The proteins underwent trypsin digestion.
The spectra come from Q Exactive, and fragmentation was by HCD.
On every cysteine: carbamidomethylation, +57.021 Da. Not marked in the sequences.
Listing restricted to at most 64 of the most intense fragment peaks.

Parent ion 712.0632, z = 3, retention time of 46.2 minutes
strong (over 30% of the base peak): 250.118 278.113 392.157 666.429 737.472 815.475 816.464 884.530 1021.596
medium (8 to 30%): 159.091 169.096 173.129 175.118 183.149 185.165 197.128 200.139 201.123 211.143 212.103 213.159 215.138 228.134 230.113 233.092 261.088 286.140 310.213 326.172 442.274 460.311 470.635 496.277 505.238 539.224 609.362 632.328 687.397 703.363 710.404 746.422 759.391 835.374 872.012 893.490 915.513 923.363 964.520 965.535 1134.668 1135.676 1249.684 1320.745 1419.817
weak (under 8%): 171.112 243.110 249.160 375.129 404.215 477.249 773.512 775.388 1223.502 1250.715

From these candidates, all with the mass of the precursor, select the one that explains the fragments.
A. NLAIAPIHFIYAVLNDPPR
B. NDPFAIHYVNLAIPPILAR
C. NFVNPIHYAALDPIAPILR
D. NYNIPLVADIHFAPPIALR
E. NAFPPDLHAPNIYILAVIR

Pick D, NYNIPLVADIHFAPPIALR.

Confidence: confident, 99%
Explained peaks: int(AP) at 169.10, int(VA) at 171.11, y1 at 175.12, int(IP-CO) at 183.15, int(LV-CO) at 185.17, int(NI-CO) at 200.14, int(IP) at 211.14, int(LV) at 213.16, int(NI) at 228.13, a2 at 250.12, b2-NH3 at 261.09, b2 at 278.11, int(VAD) at 286.14, int(PLV) at 310.21, b3-NH3 at 375.13, b3 at 392.16, int(PLVAD) at 496.28, b4 at 505.24, int(PLVADI) at 609.36, y6 at 666.43, y13++ at 710.40, y7 at 737.47, y15++ at 815.48, y16++ at 872.01, y8 at 884.53, y9 at 1021.60, y10 at 1134.67, y10 iso1 at 1135.68, y11 at 1249.68, y12 at 1320.75, y13 at 1419.82